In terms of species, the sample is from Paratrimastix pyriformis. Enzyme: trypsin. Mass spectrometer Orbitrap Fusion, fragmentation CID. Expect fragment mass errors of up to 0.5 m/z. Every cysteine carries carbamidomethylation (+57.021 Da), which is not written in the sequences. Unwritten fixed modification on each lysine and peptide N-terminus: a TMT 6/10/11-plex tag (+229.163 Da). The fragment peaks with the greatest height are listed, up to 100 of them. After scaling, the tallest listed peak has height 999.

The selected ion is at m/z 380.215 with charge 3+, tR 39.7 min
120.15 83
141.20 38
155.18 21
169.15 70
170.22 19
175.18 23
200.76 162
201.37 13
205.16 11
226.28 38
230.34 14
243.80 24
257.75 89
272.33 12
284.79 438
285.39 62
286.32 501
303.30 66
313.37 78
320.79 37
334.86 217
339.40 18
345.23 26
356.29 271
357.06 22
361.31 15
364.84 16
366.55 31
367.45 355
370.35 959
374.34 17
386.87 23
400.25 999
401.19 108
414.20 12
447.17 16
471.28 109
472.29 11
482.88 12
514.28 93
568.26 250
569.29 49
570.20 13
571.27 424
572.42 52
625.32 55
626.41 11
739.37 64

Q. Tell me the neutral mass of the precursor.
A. 1137.623 Da, found by subtracting 1.00728 from the m/z and multiplying the difference by 3.

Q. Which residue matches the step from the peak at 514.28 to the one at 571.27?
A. Measured gap 56.99 versus residue mass 57.02: a match to glycine (G).

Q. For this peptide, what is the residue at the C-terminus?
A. R (arginine).

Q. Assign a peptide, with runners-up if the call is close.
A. HFGPAPGAR
ID confidence: firm

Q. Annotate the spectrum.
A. 120.15 [F immonium], 175.18 [y1], 200.76 [y4^2], 257.75 [b2^2], 284.79 [y6^2], 286.32 [b3^2], 303.30 [y3], 313.37 [y7^2], 334.86 [b4^2], 370.35 [b5^2], 386.87 [y8^2], 400.25 [y4], 401.19 [y4 13C], 471.28 [y5], 472.29 [y5 13C], 514.28 [b2], 568.26 [y6], 569.29 [y6 13C], 571.27 [b3], 572.42 [b3 13C], 625.32 [y7], 626.41 [y7 13C], 739.37 [b5]

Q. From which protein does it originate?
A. 60S ribosomal protein L18-2 (PAPYR_6502, A0ABQ8UIS3), residues 227 to 235.

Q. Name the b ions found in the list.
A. b2, b3, b4 and b5.

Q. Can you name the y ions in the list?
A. y1, y3, y4, y5, y6, y7 and y8.